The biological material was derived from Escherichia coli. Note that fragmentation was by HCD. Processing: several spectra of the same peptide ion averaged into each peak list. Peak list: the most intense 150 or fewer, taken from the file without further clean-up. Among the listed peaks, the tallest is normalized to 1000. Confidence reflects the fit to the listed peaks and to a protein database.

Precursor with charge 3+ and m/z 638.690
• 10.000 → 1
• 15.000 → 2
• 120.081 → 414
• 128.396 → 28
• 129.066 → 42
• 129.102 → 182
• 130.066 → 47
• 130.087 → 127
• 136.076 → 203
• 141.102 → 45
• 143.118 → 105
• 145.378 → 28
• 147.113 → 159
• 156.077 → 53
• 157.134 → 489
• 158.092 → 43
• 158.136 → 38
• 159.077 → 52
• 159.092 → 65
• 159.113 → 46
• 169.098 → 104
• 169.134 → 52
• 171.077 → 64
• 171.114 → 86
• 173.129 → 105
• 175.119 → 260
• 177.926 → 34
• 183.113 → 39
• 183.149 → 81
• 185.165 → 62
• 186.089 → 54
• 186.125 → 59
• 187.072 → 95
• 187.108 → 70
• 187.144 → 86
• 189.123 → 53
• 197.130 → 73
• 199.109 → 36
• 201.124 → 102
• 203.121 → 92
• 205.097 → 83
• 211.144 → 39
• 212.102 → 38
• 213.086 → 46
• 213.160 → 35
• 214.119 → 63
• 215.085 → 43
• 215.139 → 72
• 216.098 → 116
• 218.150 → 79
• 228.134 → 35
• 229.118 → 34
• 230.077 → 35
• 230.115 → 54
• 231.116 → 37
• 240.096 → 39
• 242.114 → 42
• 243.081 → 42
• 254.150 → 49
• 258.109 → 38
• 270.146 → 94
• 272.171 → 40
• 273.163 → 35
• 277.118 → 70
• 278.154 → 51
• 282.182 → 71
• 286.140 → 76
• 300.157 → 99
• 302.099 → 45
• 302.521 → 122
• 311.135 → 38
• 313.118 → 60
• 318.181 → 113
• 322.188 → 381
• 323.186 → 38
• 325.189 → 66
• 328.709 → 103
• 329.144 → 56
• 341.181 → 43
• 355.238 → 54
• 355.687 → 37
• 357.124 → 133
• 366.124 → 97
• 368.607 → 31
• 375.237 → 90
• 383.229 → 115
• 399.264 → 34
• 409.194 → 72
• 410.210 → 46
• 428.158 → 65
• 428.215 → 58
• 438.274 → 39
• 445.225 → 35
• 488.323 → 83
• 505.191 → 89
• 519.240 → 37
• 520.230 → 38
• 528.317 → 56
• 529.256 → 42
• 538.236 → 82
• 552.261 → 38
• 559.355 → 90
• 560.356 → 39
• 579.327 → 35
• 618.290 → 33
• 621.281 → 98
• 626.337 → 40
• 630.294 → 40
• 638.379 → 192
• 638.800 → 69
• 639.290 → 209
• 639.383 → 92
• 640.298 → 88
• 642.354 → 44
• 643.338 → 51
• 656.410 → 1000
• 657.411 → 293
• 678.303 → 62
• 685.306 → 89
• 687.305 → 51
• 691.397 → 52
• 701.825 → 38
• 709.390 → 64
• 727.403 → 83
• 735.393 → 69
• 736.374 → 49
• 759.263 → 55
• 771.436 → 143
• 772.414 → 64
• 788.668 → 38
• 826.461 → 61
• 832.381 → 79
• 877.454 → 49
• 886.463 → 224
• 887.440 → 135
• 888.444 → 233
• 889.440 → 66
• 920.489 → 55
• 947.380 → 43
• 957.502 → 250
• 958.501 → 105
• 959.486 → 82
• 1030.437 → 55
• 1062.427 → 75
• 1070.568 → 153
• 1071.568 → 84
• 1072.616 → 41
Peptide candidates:
1) AILTSSATVLADDPALTVR [very high]
Elemental formula: C83H144N22O29
Intensity explained: 29%
From protein: Riboflavin biosynthesis protein RibD (ribD, P25539)
Species: Escherichia coli
Stretches of unproven order: A1-T4, S5-L10, T17-V18
Interpreted peaks:
157.134 → a2
158.092 → y1-NH3
158.136 → a2 iso1
175.119 → y1
282.182 → internal PAL
300.157 → internal LAD
302.099 → internal ADD
328.709 → y6++
375.237 → y3
383.229 → internal PALT
399.264 → b4
488.323 → y4
559.355 → y5
560.356 → y5 iso1
656.410 → y6
657.411 → y6 iso1
727.403 → b8-H2O
771.436 → y7
826.461 → b9-H2O
886.463 → y8
957.502 → y9
958.501 → y9 iso1